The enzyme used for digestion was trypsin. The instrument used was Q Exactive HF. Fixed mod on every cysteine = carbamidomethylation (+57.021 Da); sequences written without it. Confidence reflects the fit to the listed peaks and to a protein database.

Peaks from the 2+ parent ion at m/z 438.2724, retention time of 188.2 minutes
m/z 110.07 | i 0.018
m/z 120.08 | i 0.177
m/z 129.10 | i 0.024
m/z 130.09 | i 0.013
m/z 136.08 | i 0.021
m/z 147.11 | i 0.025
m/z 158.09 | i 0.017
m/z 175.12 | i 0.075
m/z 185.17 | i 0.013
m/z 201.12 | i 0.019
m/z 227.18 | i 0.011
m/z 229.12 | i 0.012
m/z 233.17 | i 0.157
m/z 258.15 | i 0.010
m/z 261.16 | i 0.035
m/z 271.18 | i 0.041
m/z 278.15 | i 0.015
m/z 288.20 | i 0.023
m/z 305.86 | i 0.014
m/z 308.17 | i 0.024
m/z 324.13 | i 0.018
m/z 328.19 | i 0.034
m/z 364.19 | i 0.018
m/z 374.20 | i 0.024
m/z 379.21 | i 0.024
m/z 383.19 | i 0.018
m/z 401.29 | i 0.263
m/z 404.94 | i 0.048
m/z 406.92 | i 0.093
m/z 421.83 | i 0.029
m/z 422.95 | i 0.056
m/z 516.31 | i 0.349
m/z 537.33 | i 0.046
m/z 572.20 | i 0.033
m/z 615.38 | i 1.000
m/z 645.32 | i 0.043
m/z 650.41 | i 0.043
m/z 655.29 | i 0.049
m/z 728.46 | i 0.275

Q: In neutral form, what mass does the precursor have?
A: Subtract 1.00728 from the m/z and multiply the result by 2: 874.530 Da.

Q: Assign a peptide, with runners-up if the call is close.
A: FLVDLLR
Probability: 99%
Other possibilities: none close

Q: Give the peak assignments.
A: 120.08 immonium F, 158.09 y1-NH3, 175.12 y1, 201.12 int. DL-CO, 227.18 int. LL, 229.12 int. DL, 233.17 a2, 261.16 b2, 271.18 y2-NH3, 288.20 y2, 328.19 int. LVD, 401.29 y3, 516.31 y4, 615.38 y5, 728.46 y6

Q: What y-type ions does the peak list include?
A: y1, y2, y3, y4, y5 and y6.

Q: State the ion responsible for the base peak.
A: The peak at m/z 615.38 comes from y5, that is, the last 5 residues (VDLLR), charge 1+.

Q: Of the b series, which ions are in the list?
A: b2.

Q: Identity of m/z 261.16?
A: m/z 261.16 represents b2, namely the first 2 residues (FL), charge 1+.